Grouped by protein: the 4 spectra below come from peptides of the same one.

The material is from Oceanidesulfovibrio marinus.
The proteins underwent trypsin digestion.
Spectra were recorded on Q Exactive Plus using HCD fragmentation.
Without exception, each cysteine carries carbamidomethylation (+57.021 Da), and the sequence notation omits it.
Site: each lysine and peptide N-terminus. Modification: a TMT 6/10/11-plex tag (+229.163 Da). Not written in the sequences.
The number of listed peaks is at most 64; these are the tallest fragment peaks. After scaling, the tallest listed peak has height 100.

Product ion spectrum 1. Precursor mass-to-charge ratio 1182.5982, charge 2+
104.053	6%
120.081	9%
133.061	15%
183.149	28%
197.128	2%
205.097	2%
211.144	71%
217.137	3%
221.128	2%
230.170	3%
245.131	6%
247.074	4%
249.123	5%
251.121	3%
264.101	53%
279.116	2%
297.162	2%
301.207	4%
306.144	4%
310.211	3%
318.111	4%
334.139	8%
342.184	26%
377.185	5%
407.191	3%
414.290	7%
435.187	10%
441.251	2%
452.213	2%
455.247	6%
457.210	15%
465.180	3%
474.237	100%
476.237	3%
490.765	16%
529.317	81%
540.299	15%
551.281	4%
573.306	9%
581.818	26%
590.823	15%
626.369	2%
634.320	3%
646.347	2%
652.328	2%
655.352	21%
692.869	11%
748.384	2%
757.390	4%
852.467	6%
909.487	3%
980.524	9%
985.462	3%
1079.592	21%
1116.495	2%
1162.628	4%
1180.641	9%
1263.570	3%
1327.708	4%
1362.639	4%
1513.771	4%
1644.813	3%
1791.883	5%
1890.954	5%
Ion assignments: 474.237 [y4], 529.317 [b3], 211.144 [internal PL], 264.101 [y2], 183.149 [internal PL-CO], 342.184 [internal PLM], 1079.592 [b9], 457.210 [y4-NH3], 133.061 [y1], 435.187 [internal TFGE], 980.524 [b8], 120.081 [imm(F)], 1180.641 [b10], 573.306 [y5], 334.139 [internal FGE], 414.290 [b2], 245.131 [internal LM], 104.053 [imm(M)], 852.467 [b6], 249.123 [internal TF], 1791.883 [b15], 1890.954 [b16], 377.185 [y3], 306.144 [internal TFG], 301.207 [b1], 1513.771 [b13], 551.281 [internal PPEGAV], 1162.628 [b10-H2O], 247.074 [y2-NH3], 318.111 [internal GEM], 1327.708 [b11], 465.180 [internal FGEM], 909.487 [b7], 1644.813 [b14], 310.211 [internal VPL], 230.170 [cleaved tag], 251.121 [internal MF-CO], 217.137 [internal LM-CO], 279.116 [internal MF], 197.128 [internal VP], 221.128 [internal TF-CO], 205.097 [internal FG], 452.213 [internal PPEGA], 626.369 [b4], 441.251 [internal VPLM]
Candidate peptides:
1) AIDPPEGAVTFGEMFVPLMN [confident, 99%]

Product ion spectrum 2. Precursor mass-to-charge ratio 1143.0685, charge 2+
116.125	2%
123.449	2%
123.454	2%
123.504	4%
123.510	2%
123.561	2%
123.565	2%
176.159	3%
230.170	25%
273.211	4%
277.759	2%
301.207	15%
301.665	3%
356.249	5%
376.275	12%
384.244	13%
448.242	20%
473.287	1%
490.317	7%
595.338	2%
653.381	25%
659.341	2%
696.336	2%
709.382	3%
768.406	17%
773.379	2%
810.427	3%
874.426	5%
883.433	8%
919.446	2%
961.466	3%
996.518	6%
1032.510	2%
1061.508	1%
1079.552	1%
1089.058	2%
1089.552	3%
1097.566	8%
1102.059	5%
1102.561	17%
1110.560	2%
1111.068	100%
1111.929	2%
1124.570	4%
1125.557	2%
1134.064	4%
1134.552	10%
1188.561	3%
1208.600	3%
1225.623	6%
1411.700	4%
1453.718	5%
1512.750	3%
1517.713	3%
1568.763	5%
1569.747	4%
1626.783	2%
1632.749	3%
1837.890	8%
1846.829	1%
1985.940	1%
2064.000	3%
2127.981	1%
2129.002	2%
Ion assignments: 1111.068 [p-CH4SO++], 653.381 [y3], 230.170 [cleaved tag], 448.242 [b2], 768.406 [y4], 301.207 [b1], 384.244 [b2-CH4SO], 376.275 [y1], 1134.552 [p-NH3++], 883.433 [y5], 1097.566 [y7], 1837.890 [y13], 490.317 [y2], 996.518 [y6], 1225.623 [y8], 874.426 [b6], 1453.718 [b11-CH4SO], 273.211 [a1], 1411.700 [y9], 1124.570 [b8-CH4SO], 1134.064 [p-H2O++], 1517.713 [b11], 1632.749 [b12], 810.427 [b6-CH4SO], 1208.600 [y8-NH3], 709.382 [b5-CH4SO], 1512.750 [y10], 1188.561 [b8], 773.379 [b5], 1626.783 [y11], 595.338 [b4-CH4SO], 919.446 [y13++], 659.341 [b4], 1079.552 [y7-H2O], 473.287 [y2-NH3]
Candidate peptides:
1) AM(ox)PNNTWQTLDDYNK [confident, 99%]

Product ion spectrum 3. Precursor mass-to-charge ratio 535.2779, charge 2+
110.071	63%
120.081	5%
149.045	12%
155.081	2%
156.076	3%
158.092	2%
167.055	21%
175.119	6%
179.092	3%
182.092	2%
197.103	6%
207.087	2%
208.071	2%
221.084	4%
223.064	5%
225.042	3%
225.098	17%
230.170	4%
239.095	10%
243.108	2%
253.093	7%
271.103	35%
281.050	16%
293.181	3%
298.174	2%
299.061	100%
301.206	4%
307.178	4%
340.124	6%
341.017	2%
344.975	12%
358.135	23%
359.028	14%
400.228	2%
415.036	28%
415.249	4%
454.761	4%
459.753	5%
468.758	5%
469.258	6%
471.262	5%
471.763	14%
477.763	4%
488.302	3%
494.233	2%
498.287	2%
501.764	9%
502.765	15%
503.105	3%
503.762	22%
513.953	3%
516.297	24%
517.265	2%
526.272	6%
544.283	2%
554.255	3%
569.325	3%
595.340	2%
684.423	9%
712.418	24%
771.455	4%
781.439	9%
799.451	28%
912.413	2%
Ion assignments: 110.071 [imm(H)], 271.103 [y2], 799.451 [b6], 712.418 [b5], 516.297 [b3], 358.135 [y3], 781.439 [b6-H2O], 684.423 [a5], 253.093 [y2-H2O], 340.124 [y3-H2O], 526.272 [p-H2O++], 459.753 [b7-H2O++], 468.758 [b7++], 771.455 [a6], 230.170 [cleaved tag], 415.249 [b2], 301.206 [b1], 554.255 [y5], 488.302 [a3], 498.287 [b3-H2O], 298.174 [internal TPV], 595.340 [b4-H2O]
Candidate peptides:
1) ANTPVSHD [confident, 99%]

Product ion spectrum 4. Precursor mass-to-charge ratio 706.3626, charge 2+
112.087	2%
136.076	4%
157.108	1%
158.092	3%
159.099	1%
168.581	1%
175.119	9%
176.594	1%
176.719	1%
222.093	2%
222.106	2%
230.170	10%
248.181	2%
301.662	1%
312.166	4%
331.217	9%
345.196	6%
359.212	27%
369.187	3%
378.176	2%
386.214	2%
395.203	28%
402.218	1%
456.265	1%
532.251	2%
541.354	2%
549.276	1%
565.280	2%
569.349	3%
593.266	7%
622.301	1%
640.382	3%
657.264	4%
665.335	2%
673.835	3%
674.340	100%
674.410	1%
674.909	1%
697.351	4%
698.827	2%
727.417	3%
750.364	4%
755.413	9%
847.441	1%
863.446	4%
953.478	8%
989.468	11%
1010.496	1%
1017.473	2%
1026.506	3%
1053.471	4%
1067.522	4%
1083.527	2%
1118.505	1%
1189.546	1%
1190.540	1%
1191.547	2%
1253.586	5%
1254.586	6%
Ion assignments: 230.170 [cleaved tag], 175.119 [y1], 345.196 [b1], 1067.522 [y10], 697.351 [p-H2O++], 863.446 [b6], 136.076 [imm(Y)], 750.364 [b5], 312.166 [y3-NH3], 369.187 [y4-NH3], 1026.506 [b7], 158.092 [y1-NH3], 112.087 [imm(R-NH3)], 1083.527 [b8], 386.214 [y4], 532.251 [y5-NH3], 565.280 [b3], 1010.496 [y9], 402.218 [b2], 622.301 [b4], 847.441 [y8], 157.108 [y1-H2O], 549.276 [y5]
Candidate peptides:
1) N(deam)GYGQIYGPGR [confident, 99%]

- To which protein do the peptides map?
  Formate dehydrogenase-N subunit alpha (fdnG, A0ABX6NIA5).

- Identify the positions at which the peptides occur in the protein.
  AMPNNTWQTLDDYNK (461-475), ANTPVSHD (476-483), AIDPPEGAVTFGEMFVPLMN (629-648), NGYGQIYGPGR (819-829).

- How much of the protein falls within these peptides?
  They account for 54 of the protein's 1012 residues (5%).